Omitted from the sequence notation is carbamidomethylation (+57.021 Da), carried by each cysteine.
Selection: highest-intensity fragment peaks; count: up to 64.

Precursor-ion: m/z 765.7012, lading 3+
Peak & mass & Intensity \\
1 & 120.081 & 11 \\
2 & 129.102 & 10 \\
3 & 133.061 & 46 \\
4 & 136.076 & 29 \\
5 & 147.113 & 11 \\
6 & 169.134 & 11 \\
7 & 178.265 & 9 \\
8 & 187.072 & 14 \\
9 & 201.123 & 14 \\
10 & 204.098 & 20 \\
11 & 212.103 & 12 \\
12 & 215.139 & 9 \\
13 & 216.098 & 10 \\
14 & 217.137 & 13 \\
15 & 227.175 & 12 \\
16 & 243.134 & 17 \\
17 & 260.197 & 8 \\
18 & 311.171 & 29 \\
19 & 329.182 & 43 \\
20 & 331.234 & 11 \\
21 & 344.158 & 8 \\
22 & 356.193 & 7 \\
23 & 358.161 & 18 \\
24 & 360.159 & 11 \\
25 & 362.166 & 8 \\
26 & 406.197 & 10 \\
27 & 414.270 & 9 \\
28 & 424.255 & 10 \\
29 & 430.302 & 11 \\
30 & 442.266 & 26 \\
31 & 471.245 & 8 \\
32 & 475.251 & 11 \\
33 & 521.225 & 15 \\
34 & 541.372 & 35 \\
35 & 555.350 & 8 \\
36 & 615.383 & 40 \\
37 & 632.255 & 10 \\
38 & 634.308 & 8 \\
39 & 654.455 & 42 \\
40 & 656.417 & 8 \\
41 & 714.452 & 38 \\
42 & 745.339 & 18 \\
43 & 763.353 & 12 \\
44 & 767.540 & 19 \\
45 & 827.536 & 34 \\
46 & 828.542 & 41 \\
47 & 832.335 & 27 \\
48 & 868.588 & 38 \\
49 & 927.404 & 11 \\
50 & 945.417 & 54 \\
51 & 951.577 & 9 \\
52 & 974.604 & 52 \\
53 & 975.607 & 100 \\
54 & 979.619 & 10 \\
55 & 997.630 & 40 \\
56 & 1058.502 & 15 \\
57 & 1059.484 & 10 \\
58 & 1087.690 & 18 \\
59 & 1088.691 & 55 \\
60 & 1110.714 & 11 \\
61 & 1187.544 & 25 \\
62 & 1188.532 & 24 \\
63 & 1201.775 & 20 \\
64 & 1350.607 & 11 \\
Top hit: AEKESDDGLLEYLEDIIGTAN (99%)
PTMs: none
Explained intensity: 30%
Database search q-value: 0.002
Organism: Saccharomyces cerevisiae
Labelled peaks:
133.061 → y1
136.076 → imm(Y)
187.072 → y2-17
204.098 → y2
311.171 → b3-18
329.182 → b3
344.158 → y4-18
358.161 → int LED
362.166 → y4
406.197 → int LEY
471.245 → int LEDI
475.251 → y5
521.225 → int YLED
832.335 → b8
927.404 → b9-18
945.417 → b9
1058.502 → b10
1187.544 → b11
1350.607 → b12

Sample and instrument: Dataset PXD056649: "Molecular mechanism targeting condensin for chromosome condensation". The sample material stems from Saccharomyces cerevisiae. Sample details: material: recombinant full-length Sgo1 with condensin holo-complex; treatment: BS3 crosslinking; extract: gel band, GluC then trypsin digest. Proteolysis was carried out with trypsin. What were the spectra measured on? Orbitrap Fusion Lumos.